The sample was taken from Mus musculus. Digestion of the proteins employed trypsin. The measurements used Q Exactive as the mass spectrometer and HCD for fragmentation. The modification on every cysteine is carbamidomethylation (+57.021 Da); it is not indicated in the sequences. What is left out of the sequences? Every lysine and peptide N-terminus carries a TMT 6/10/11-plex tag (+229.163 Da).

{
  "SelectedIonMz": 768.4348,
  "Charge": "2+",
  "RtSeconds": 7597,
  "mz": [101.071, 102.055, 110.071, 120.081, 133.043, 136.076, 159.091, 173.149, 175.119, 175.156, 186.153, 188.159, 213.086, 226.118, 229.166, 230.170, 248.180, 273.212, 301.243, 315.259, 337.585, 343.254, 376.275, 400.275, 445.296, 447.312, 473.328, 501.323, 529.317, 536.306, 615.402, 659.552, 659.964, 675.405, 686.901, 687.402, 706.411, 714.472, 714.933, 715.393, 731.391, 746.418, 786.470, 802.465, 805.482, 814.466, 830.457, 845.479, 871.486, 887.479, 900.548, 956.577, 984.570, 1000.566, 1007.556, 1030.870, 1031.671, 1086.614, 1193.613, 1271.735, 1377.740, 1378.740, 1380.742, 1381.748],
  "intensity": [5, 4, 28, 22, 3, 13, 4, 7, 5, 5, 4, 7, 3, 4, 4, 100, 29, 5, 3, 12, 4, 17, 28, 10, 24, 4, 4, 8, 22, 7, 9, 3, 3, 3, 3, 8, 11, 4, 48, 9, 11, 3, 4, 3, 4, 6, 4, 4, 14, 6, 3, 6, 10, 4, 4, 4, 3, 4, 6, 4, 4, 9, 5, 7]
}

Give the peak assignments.
376.275: y1
536.306: y2
706.411: y4
805.482: y5
1007.556: y6
1193.613: y8
343.254: b1
400.275: b2
529.317: b3
731.391: b4
830.457: b5
887.479: b6
1000.566: b7
315.259: a1
501.323: a3
802.465: a5
102.055: imm. E
133.043: imm. C(cam)
159.091: imm. W
230.170: tag ion

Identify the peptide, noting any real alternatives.
#1 LGEW(+15.99)VGLCK: 0.90

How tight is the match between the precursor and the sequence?
Since the calculated m/z is 768.4364, the error works out to -2.1 ppm.